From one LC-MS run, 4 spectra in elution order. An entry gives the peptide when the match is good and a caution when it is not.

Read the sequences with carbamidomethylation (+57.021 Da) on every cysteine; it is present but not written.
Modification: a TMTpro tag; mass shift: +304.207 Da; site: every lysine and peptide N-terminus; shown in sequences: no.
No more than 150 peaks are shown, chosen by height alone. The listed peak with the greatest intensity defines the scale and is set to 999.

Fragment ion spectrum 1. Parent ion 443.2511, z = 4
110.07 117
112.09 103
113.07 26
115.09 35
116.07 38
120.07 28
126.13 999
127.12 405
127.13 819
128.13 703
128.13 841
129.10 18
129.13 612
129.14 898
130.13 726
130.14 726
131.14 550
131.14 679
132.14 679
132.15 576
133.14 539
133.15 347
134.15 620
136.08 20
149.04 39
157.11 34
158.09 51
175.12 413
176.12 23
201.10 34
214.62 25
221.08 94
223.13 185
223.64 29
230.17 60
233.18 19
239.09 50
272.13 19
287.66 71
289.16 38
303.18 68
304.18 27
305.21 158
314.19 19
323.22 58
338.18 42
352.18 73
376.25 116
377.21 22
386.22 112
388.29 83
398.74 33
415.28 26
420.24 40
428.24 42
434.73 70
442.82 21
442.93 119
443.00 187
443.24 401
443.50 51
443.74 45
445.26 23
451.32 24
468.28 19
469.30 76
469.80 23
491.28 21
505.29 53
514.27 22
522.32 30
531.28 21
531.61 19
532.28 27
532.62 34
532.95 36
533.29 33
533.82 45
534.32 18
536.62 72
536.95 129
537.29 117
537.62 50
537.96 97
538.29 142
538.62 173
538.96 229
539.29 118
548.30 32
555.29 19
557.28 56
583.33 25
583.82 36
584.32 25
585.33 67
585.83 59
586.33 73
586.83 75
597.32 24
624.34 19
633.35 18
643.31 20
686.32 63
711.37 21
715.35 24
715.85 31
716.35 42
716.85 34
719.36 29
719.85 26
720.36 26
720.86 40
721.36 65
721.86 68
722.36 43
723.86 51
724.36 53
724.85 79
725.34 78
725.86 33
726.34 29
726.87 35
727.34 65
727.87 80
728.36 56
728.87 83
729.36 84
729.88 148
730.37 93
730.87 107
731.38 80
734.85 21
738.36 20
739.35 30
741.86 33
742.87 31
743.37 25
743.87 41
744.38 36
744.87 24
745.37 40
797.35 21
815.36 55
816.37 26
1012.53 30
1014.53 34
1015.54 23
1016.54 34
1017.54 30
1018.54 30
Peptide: AEKEEENRR isolated at M+1 (99%)
Formula: C61[13C]14H127N19[15N]4O25 | Bonds covered: 7 of 8 | Measured neutral mass: 1768.975 Da (M+1 peak)
Peak assignments: 112.09 [Imm-R-NH3] | 126.13 [tag reporter] | 127.12 [tag reporter] | 127.13 [tag reporter] | 128.13 [tag reporter] | 128.13 [tag reporter] | 129.13 [tag reporter] | 129.14 [tag reporter] | 130.13 [tag reporter] | 130.14 [tag reporter] | 131.14 [tag reporter] | 131.14 [tag reporter] | 132.14 [tag reporter] | 132.15 [tag reporter] | 133.14 [tag reporter] | 133.15 [tag reporter] | 134.15 [tag reporter] | 157.11 [y1-H2O] | 158.09 [y1-NH3] | 175.12 [y1] | 176.12 [y1 M+1] | 214.62 [y3-NH3²⁺] | 223.13 [y3²⁺] | 223.64 [y3²⁺ M+1] | 287.66 [y4²⁺] | 305.21 [cleaved tag] | 314.19 [y2-NH3] | 352.18 [y5²⁺] | 376.25 [b1] | 428.24 [y3-NH3] | 443.00 [parent⁴⁺] | 445.26 [y3] | 469.30 [b3²⁺] | 469.80 [b3²⁺ M+1] | 505.29 [b2] | 533.82 [b4²⁺] | 534.32 [b4²⁺ M+1] | 557.28 [y4-NH3] | 624.34 [y7-NH3²⁺] | 686.32 [y5-NH3] | 711.37 [b7-NH3²⁺] | 815.36 [y6-NH3] | 816.37 [y6-NH3 M+1]

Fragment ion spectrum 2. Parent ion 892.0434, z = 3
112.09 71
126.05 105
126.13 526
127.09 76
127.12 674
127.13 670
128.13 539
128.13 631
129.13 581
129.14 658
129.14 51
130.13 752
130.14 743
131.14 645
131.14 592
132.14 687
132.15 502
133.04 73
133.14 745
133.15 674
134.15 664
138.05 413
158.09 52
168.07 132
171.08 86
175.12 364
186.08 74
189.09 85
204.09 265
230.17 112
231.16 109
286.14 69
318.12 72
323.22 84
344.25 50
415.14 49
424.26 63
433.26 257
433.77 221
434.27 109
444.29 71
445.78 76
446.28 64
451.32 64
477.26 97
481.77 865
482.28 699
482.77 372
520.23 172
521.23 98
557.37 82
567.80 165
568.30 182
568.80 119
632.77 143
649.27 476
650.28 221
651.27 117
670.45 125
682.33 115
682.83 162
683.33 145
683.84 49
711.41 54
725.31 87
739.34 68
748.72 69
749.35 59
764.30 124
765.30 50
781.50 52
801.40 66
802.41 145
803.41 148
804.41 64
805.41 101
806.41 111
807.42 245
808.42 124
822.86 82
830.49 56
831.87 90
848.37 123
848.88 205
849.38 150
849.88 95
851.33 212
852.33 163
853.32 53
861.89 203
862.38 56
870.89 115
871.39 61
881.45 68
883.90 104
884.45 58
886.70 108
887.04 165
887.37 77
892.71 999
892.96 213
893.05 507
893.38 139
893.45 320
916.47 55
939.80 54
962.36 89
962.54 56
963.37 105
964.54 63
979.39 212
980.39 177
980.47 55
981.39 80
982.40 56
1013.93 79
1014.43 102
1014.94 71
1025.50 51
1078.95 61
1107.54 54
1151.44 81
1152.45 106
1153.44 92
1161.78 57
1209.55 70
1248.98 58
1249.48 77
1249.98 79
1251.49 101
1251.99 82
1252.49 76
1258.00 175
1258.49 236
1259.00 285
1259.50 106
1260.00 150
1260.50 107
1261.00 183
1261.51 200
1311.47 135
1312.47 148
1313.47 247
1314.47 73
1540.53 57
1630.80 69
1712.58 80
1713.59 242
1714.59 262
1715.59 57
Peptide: RLLCN(+0.98)GDNDCGDQSDEANCR (99%)
Formula: C95[13C]7H165N33[15N]2O43S3 | Bonds covered: 13 of 19 | Measured neutral mass: 2673.108 Da
Peak assignments: 112.09 [Imm-R-NH3] | 126.13 [tag reporter] | 127.12 [tag reporter] | 127.13 [tag reporter] | 128.13 [tag reporter] | 128.13 [tag reporter] | 129.13 [tag reporter] | 129.14 [tag reporter] | 129.14 [tag reporter] | 130.13 [tag reporter] | 130.14 [tag reporter] | 131.14 [tag reporter] | 131.14 [tag reporter] | 132.14 [tag reporter] | 132.15 [tag reporter] | 133.04 [Imm-C(cam)] | 133.14 [tag reporter] | 133.15 [tag reporter] | 134.15 [tag reporter] | 158.09 [y1-NH3] | 175.12 [y1] | 231.16 [b1²⁺] | 318.12 [y2-NH3] | 344.25 [b3²⁺] | 424.26 [b4²⁺] | 481.77 [b5²⁺] | 482.28 [b5²⁺ M+1] | 482.77 [b5²⁺ M+2] | 520.23 [y4] | 521.23 [y4 M+1] | 557.37 [b2-NH3] | 567.80 [b7²⁺] | 568.30 [b7²⁺ M+1] | 568.80 [b7²⁺ M+2] | 649.27 [y5] | 650.28 [y5 M+1] | 670.45 [b3-NH3] | 682.33 [b9²⁺] | 682.83 [b9²⁺ M+1] | 683.33 [b9²⁺ M+2] | 683.84 [b9²⁺ M+3] | 764.30 [y6] | 765.30 [y6 M+1] | 830.49 [b4-NH3] | 848.37 [b12²⁺] | 848.88 [b12²⁺ M+1] | 849.38 [b12²⁺ M+2] | 849.88 [b12²⁺ M+3] | 851.33 [y7] | 852.33 [y7 M+1] | 962.36 [y8-NH3] | 962.54 [b5] | 963.37 [y8-NH3 M+1] | 979.39 [y8] | 980.39 [y8 M+1] | 981.39 [y8 M+2] | 982.40 [y8 M+3] | 1151.44 [y10] | 1152.45 [y10 M+1] | 1153.44 [y10 M+2] | 1311.47 [y11] | 1312.47 [y11 M+1] | 1540.53 [y13] | 1712.58 [y15]

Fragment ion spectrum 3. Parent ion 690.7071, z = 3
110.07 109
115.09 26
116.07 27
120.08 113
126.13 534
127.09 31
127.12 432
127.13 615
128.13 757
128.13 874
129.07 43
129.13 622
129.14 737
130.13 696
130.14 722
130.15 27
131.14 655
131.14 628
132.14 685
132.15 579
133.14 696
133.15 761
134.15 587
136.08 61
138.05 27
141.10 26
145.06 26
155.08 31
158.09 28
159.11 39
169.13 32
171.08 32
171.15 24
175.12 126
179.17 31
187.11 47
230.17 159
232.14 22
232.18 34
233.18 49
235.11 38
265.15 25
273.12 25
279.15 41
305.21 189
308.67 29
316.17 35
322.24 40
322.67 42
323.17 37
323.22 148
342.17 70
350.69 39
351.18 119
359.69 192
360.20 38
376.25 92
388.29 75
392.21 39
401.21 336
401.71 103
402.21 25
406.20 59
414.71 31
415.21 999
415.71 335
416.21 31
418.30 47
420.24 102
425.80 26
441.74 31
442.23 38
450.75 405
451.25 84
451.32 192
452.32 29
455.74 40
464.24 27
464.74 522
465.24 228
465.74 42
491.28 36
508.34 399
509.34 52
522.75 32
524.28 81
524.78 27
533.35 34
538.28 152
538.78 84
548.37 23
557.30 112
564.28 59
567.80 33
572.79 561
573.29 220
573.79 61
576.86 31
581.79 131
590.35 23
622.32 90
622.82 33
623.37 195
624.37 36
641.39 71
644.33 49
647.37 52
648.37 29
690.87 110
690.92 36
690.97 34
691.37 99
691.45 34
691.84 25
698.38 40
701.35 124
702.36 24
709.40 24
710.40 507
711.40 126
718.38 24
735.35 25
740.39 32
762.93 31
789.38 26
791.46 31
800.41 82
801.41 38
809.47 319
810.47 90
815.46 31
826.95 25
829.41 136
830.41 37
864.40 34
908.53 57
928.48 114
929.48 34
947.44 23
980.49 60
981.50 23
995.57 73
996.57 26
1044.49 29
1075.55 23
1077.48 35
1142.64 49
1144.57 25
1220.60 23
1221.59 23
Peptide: DHSGQVFSVVSN(+0.98)GK (99%)
Formula: C78[13C]14H146N20[15N]4O29 | Bonds covered: 13 of 13 | Measured neutral mass: 2069.099 Da
Peak assignments: 110.07 [Imm-H] | 120.08 [Imm-F] | 126.13 [tag reporter] | 127.12 [tag reporter] | 127.13 [tag reporter] | 128.13 [tag reporter] | 128.13 [tag reporter] | 129.13 [tag reporter] | 129.14 [tag reporter] | 130.13 [tag reporter] | 130.14 [tag reporter] | 130.15 [tag reporter] | 131.14 [tag reporter] | 131.14 [tag reporter] | 132.14 [tag reporter] | 132.15 [tag reporter] | 133.14 [tag reporter] | 133.15 [tag reporter] | 134.15 [tag reporter] | 145.06 [SG internal] | 159.11 [SV-CO internal] | 187.11 [SV internal] | 235.11 [FS internal] | 273.12 [SGQ internal] | 279.15 [b2²⁺] | 305.21 [cleaved tag] | 322.67 [b3²⁺] | 323.17 [b3²⁺ M+1] | 342.17 [b4-H2O²⁺] | 351.18 [b4²⁺] | 406.20 [b5-H2O²⁺] | 415.21 [b5²⁺] | 415.71 [b5²⁺ M+1] | 416.21 [b5²⁺ M+2] | 420.24 [b1] | 451.32 [y1] | 452.32 [y1 M+1] | 455.74 [b6-H2O²⁺] | 464.74 [b6²⁺] | 465.24 [b6²⁺ M+1] | 465.74 [b6²⁺ M+2] | 508.34 [y2] | 509.34 [y2 M+1] | 538.28 [b7²⁺] | 538.78 [b7²⁺ M+1] | 557.30 [b2] | 572.79 [b8-H2O²⁺] | 573.29 [b8-H2O²⁺ M+1] | 573.79 [b8-H2O²⁺ M+2] | 581.79 [b8²⁺] | 622.32 [b9-H2O²⁺] | 622.82 [b9-H2O²⁺ M+1] | 623.37 [y3] | 624.37 [y3 M+1] | 644.33 [b3] | 701.35 [b4] | 702.36 [b4 M+1] | 710.40 [y4] | 711.40 [y4 M+1] | 791.46 [y5-H2O] | 801.41 [a5] | 809.47 [y5] | 810.47 [y5 M+1] | 829.41 [b5] | 830.41 [b5 M+1] | 908.53 [y6] | 928.48 [b6] | 929.48 [b6 M+1] | 995.57 [y7] | 996.57 [y7 M+1] | 1075.55 [b7] | 1142.64 [y8] | 1144.57 [b8-H2O]

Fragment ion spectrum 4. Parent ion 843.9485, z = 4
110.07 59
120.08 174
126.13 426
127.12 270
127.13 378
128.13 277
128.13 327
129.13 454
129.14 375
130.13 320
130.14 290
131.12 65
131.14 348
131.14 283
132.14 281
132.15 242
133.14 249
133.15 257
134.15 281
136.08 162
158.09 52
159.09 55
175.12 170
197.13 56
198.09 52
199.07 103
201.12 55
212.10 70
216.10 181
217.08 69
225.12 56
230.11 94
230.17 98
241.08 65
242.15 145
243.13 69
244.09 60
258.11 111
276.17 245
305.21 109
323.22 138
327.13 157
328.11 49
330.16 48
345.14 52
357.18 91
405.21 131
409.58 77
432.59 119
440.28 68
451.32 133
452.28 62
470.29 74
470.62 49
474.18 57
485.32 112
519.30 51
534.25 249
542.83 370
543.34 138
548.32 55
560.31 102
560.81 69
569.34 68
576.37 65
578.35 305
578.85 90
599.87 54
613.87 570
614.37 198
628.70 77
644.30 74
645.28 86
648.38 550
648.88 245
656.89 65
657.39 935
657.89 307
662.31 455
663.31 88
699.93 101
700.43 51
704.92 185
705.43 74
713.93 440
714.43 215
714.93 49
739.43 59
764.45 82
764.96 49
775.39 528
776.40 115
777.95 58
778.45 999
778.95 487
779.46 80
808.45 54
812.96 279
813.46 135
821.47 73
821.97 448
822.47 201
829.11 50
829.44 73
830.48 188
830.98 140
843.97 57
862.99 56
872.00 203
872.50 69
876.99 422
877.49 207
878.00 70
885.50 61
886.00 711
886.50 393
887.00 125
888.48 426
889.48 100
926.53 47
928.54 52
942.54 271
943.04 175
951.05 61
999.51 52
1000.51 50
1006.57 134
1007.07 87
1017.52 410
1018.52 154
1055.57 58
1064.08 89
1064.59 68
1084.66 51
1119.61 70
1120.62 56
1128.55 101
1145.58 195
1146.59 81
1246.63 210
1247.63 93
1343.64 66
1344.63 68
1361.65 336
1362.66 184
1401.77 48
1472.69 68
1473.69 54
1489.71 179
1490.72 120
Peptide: not identified
Measured neutral mass: 3371.765 Da

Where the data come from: Sample source (organism): Homo sapiens. The proteins underwent trypsin digestion. Instrument: Orbitrap Exploris 480, HCD.